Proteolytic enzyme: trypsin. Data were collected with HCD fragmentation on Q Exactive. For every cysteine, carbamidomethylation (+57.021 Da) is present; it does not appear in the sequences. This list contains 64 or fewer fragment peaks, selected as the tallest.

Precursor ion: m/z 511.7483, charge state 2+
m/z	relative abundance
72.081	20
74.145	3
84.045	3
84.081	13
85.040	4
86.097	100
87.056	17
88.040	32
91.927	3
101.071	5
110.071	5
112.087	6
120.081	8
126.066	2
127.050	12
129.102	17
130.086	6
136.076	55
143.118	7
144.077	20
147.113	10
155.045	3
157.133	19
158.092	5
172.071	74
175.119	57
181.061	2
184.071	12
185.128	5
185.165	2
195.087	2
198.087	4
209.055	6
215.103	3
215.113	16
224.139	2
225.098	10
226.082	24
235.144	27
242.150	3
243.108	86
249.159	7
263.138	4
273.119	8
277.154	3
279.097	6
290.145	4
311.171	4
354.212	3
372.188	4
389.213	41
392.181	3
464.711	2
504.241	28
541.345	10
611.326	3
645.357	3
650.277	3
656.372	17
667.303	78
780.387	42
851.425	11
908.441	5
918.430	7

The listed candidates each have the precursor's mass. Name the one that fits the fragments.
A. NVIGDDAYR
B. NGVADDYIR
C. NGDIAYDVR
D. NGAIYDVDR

Selected: D, NGAIYDVDR. Looking at matched b and y ions, we get 2 for A, 4 for B, 5 for C and 10 for D.

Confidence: firm
Annotated peaks:
  72.081 immonium V
  86.097 immonium L/I
  87.056 a1
  88.040 immonium D
  112.087 immonium R-NH3
  136.076 immonium Y
  144.077 a2
  155.045 b2-NH3
  157.133 internal-AI-CO
  158.092 y1-NH3
  172.071 b2
  175.119 y1
  185.128 internal-AI
  215.103 internal-DV
  215.113 a3
  225.098 b3-H2O
  226.082 b3-NH3
  242.150 internal-GAI
  243.108 b3
  249.159 internal-IY-CO
  273.119 y2-NH3
  277.154 internal-IY
  279.097 internal-YD
  290.145 y2
  372.188 y3-NH3
  389.213 y3
  392.181 internal-IYD
  504.241 y4
  650.277 y5-NH3
  667.303 y5
  780.387 y6
  851.425 y7
  908.441 y8